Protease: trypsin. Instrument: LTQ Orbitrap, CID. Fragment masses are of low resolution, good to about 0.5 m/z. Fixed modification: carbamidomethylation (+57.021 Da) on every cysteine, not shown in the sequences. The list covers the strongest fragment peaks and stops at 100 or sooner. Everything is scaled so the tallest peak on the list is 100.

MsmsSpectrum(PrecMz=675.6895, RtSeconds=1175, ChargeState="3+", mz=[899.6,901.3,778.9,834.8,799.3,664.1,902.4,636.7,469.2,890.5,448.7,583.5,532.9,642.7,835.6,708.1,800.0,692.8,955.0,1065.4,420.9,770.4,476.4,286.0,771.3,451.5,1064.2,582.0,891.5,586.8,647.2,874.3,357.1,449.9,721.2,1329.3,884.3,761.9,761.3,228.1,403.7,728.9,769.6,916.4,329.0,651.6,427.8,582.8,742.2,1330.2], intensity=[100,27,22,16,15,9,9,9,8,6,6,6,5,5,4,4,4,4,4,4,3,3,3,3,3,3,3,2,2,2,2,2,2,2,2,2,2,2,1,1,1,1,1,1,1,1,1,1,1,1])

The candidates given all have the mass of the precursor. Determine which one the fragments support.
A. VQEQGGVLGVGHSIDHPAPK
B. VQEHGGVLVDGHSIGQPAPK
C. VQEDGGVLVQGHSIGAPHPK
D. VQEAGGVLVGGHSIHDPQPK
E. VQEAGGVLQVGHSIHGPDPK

Option D.

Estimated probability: 0.99
Annotation: 469.2 is y4, 586.8 is y11++, 636.7 is y12++, 642.7 is y19+++, 692.8 is y13++, 778.9 is b16++, 799.3 is y16++, 834.8 is y17++, 890.5 is y18-H2O++, 899.6 is y18++